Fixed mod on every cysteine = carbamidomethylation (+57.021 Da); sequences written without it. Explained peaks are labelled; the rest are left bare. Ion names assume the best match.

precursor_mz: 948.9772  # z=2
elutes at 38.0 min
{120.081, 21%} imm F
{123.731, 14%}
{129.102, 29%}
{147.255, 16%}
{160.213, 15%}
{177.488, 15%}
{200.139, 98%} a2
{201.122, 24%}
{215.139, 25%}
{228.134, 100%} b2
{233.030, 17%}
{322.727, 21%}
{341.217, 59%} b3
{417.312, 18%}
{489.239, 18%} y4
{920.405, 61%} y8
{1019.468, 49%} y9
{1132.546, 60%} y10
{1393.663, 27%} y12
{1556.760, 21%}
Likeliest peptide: NILYNFLVNSTEENAR (prob. 90%)
Mods: none
Error: +1.1 ppm
Intensity explained: 70%
Backbone bonds with an ion: 7 of 15
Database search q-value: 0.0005
Source protein: Importin N-terminal domain-containing protein (H312_01005, A0A059F3A9)
Location: 390-405
Neutral mass: 1895.940 Da
Residues whose order the peaks leave open: N1-I2, N5-F6, N9-E12, E13-R16

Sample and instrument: Source species: Anncaliia algerae. The study sought new polar tube proteins of the microsporidian Anncaliia algerae. Polar tubes were purified from germinated spores, and their proteins were extracted in three ways (total extract, SDS extract, and sequential SDS then DTT extract) and identified by LC-MS/MS. Experimental condition: material: purified polar tubes from germinated spores; extract: sequential extract: 2.5% SDS, then 2.5% SDS with 100 mM DTT. Peptides were generated by digestion with trypsin. Mass spectrometer Q Exactive HF, fragmentation HCD.